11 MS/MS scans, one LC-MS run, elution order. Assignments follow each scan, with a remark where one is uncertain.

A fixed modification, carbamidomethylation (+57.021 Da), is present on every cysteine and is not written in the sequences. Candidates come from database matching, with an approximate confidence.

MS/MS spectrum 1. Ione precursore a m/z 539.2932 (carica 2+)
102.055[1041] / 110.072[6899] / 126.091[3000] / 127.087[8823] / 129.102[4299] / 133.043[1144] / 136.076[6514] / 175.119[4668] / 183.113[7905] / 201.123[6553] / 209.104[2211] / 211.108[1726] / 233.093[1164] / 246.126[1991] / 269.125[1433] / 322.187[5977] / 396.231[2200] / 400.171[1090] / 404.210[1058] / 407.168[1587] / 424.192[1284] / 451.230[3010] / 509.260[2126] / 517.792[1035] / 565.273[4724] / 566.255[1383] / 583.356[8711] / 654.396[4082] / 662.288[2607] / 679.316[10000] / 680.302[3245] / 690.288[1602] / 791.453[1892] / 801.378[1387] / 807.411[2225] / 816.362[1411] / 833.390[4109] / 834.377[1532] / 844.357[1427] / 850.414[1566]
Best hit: DK(+43.01)HAPLPTR
How sure: 0.85
Other possibilities: something else (0.15)
Modifications: carbamylation on K2; Source protein: Decarboxylase (SCO6284, Q93S05)
Matched peaks: y1 +R (175.119); y5 (583.356); y6 +A (654.396); y7 +H (791.453); y7++ (396.231); b3 +DK(+43.01)H (424.192); b2-H2O (269.125); b3-NH3 (407.168); immonium H (110.072)

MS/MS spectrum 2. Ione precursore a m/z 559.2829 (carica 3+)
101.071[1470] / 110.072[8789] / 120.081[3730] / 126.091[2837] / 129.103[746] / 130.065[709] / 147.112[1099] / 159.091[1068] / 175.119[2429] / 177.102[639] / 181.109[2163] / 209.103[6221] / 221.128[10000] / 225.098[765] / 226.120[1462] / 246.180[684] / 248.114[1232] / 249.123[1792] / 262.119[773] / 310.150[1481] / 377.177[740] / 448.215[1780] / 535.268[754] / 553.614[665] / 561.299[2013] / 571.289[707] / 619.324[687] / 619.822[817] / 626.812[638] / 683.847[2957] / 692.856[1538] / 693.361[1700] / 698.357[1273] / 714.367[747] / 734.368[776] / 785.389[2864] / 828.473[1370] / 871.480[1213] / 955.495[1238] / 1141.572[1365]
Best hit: unknown

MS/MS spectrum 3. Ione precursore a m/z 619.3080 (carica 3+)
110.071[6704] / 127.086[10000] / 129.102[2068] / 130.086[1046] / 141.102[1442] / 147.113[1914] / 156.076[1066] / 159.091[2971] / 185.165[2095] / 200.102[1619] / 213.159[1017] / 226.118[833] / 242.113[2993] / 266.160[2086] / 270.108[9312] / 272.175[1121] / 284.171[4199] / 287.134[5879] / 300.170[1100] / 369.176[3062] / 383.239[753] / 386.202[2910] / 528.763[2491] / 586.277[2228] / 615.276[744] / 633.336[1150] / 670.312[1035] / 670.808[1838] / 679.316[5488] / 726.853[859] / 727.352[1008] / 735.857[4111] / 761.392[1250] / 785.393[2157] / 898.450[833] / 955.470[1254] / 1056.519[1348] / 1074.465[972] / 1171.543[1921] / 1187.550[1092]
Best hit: DK(+43.01)VLWDTGHQSYVHK
How sure: 0.90
Modifications: carbamylation on K2; Source protein: 1-deoxy-D-xylulose-5-phosphate synthase 2 (dxs2, Q8CJP7)
Matched peaks: y1 +K (147.113); y2 +H (284.171); y3 +V (383.239); y5 +SY (633.336); y6 +Q (761.392); y7 +H (898.450); y8 +G (955.470); y9 +T (1056.519); y9++ (528.763); y10 +D (1171.543); y10++ (586.277); y11++ +W (679.316); y12++ +L (735.857); y13++ +V (785.393); b2 +DK(+43.01) (287.134); b3 +V (386.202); y1-H2O (129.102); y1-NH3 (130.086); y2-H2O (266.160); y11-H2O++ (670.312); y11-NH3++ (670.808); y12-H2O++ (726.853); b2-NH3 (270.108); b3-NH3 (369.176); internal VL-CO (185.165); internal VL (213.159); internal LW-CO (272.175); internal LW (300.170); immonium H (110.071); immonium W (159.091); y12-H2O++ isotope (727.352)

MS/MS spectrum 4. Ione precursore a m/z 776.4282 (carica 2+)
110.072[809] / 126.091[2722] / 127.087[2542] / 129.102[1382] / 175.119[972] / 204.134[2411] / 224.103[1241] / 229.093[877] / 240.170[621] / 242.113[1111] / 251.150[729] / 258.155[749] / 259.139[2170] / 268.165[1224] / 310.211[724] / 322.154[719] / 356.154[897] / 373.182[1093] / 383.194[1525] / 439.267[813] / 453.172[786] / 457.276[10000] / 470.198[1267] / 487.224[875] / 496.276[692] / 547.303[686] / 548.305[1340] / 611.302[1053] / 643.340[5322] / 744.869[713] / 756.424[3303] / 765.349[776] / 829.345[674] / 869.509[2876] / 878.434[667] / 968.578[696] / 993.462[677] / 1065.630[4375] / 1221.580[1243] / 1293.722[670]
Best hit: SK(+43.01)NNPVLIGEPGVGK
How sure: 0.90
Modifications: carbamylation on K2; Source protein: Chaperone (SCO7523, Q93IZ7)
Matched peaks: y2 +GK (204.134); y5 +PGV (457.276); y7 +GE (643.340); y8 +I (756.424); y9 +L (869.509); y10 +V (968.578); y11 +P (1065.630); y13 +NN (1293.722); b2 +SK(+43.01) (259.139); b3 +N (373.182); b4 +N (487.224); y1-H2O (129.102); b2-NH3 (242.113); b3-NH3 (356.154); b4-NH3 (470.198); internal NN (229.093); internal PVL (310.211); internal EPGV (383.194)

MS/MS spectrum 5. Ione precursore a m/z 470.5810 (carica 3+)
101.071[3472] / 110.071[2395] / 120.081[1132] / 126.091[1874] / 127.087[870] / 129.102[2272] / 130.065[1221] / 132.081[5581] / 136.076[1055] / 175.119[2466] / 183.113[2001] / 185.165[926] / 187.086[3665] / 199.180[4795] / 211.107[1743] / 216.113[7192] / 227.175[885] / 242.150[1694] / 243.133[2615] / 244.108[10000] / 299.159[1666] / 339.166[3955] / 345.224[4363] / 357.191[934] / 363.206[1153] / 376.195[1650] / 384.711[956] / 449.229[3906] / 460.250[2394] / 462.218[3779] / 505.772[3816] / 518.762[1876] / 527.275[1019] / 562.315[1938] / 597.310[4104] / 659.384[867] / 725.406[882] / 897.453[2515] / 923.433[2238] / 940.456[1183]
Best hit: unknown

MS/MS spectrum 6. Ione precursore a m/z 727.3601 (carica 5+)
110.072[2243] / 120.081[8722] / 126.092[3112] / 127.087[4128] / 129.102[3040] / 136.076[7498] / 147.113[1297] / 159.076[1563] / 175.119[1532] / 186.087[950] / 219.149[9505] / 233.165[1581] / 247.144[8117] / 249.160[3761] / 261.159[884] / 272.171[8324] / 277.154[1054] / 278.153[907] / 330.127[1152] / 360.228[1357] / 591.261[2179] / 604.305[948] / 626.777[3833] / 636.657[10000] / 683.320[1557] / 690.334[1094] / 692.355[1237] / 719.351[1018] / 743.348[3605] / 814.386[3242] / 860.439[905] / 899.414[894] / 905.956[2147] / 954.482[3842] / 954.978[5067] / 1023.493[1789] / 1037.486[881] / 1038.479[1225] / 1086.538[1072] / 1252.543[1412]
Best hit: VFLYDSGEDKPLTSGAYAGPHDIITK(+42.01)AGGDHVMK isolated at M+1
How sure: 0.35
Other possibilities: VFLYDSGEDK(+42.01)PLTSGAYAGPHDIITKAGGDHVMK isolated at M+1 (0.20); something else (0.45)
Localization is not certain.
Matched peaks for the leading candidate: y1 +K (147.113); y2 +M (278.153); y7 (743.348); y8 +A (814.386); b2 +VF (247.144); b3 +L (360.228); y1-H2O (129.102); a2 (219.149); internal AGG (186.087); immonium H (110.072); immonium F (120.081); immonium K(ac)-NH3 (126.092); immonium Y (136.076)

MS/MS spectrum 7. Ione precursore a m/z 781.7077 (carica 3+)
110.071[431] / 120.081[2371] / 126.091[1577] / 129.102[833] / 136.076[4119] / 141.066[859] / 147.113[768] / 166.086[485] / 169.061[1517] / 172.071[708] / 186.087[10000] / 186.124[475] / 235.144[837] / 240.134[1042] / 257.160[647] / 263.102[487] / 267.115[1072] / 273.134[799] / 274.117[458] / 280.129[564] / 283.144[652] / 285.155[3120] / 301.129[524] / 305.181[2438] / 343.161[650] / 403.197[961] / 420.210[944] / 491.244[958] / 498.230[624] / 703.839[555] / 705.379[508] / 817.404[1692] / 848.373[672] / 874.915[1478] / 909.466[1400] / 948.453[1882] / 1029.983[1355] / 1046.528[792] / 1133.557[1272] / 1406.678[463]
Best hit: no confident match

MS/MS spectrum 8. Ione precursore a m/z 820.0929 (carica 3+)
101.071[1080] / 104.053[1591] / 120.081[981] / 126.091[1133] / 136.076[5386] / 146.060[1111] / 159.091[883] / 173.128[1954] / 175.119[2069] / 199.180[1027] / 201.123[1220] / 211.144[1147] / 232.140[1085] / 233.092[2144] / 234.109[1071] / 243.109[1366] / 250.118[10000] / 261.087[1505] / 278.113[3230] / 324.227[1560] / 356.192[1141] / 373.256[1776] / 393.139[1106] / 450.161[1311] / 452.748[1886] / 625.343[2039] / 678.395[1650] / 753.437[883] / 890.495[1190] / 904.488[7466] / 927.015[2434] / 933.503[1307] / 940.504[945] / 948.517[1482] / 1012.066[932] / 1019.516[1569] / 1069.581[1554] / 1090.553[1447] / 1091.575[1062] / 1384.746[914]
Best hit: unknown

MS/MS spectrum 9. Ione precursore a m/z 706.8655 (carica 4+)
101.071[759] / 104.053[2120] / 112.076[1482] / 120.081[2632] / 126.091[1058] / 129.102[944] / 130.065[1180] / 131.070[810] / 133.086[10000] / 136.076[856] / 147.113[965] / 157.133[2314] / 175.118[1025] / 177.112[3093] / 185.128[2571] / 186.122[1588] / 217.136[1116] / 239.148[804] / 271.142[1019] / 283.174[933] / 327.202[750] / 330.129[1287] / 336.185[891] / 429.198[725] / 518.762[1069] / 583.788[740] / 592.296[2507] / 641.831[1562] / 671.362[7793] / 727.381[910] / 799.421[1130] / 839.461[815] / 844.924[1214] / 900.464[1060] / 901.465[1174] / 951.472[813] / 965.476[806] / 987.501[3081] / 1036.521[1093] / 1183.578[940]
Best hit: NVTK(+43.01)HDQVAFVVDDLISTQPWNVR
How sure: 0.30
Other possibilities: something else (0.70)
Matched peaks: y1 +R (175.118); y5 (671.362); y5++ (336.185); y6 +Q (799.421); y7 +T (900.464); y8 +S (987.501); b8 (965.476); b9 +A (1036.521); b9++ (518.762); b10 +F (1183.578); b10++ (592.296); b11++ +V (641.831); b10-NH3++ (583.788); a2 (186.122); internal VDD (330.129); internal VVDD (429.198); immonium Q (101.071); immonium F (120.081); y7 isotope (901.465)

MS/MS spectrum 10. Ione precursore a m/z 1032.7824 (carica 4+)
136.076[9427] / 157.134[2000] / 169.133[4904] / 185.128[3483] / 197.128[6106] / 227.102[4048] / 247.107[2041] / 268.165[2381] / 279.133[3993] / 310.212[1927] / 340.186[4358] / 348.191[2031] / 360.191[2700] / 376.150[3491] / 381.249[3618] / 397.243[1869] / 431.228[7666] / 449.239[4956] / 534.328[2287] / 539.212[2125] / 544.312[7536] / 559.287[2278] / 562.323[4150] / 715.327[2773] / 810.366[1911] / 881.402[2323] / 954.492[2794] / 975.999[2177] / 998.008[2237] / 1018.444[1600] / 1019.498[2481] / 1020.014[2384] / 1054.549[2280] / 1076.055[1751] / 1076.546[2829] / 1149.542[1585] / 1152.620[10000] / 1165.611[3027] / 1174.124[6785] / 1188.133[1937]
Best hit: ALYTLPELPYDYSALAPVISPEIIELHHDK(+42.01)HHAAYV
How sure: 0.90
Modifications: acetylation on K30; Source protein: Superoxide dismutase (sodF2, Q7AKR0); Cleavage: one end was not made by the enzyme
Matched peaks: y16++ (975.999); y17++ +S (1019.498); y18++ +I (1076.055); y20++ +PV (1174.124); y28+++ (1076.546); b2 +AL (185.128); b3 +Y (348.191); b4 +T (449.239); b5 +L (562.323); y20-NH3++ (1165.611); b4-H2O (431.228); b5-H2O (544.312); a2 (157.134); a5 (534.328); internal PV-CO (169.133); internal PV (197.128); internal PE (227.102); internal APV (268.165); internal PVI (310.212); internal LPE (340.186); internal PYD (376.150); internal LAPV (381.249); internal PVIS (397.243); internal PYDY (539.212); internal PELPYD (715.327); immonium Y (136.076)

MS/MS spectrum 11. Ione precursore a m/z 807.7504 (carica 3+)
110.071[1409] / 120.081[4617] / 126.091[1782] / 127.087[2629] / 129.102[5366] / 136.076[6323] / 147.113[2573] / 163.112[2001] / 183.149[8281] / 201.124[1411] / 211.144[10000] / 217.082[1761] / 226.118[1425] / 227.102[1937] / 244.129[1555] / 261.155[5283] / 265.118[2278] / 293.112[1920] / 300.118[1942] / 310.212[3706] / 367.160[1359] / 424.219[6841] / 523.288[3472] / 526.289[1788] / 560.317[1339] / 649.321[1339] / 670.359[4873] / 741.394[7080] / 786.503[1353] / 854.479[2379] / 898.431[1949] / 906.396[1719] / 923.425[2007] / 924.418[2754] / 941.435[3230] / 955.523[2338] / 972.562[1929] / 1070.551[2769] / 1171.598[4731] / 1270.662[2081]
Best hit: YEGK(+43.01)TYGVPLVTDTLAFVYNK
How sure: 0.90
Modifications: carbamylation on K4; Source protein: Maltose-binding protein (malE, Q7AKP1)
Matched peaks: y1 +K (147.113); y2 +N (261.155); y3 +Y (424.219); y4 +V (523.288); y5 +F (670.359); y6 +A (741.394); y7 +L (854.479); y8 +T (955.523); y9 +D (1070.551); y10 +T (1171.598); y11 +V (1270.662); b2 +YE (293.112); b8 (941.435); y1-H2O (129.102); y2-NH3 (244.129); b8-H2O (923.425); b8-NH3 (924.418); a2 (265.118); internal PL-CO (183.149); internal VT (201.124); internal PL (211.144); internal TD (217.082); internal VPL (310.212); internal PLVTD (526.289); immonium F (120.081); immonium Y (136.076)

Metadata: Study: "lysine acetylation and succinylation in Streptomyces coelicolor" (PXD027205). Biological source: Streptomyces coelicolor. Mycelium from TSB with 50 mM glucose was lysed in urea buffer with deacetylase inhibitors, TCA-precipitated and trypsin-digested. Acetyl- or succinyl-lysine peptides were enriched with antibody beads and run by nanoLC-MS/MS, data-dependent top 20, on a Q Exactive Orbitrap. The sample: strain: M145; material: mycelium cells; medium: TSB with 50 mM glucose; time: log phase, 2 days. Digested with trypsin. The instrument in this experiment was Q Exactive HF-X; ions were fragmented by HCD.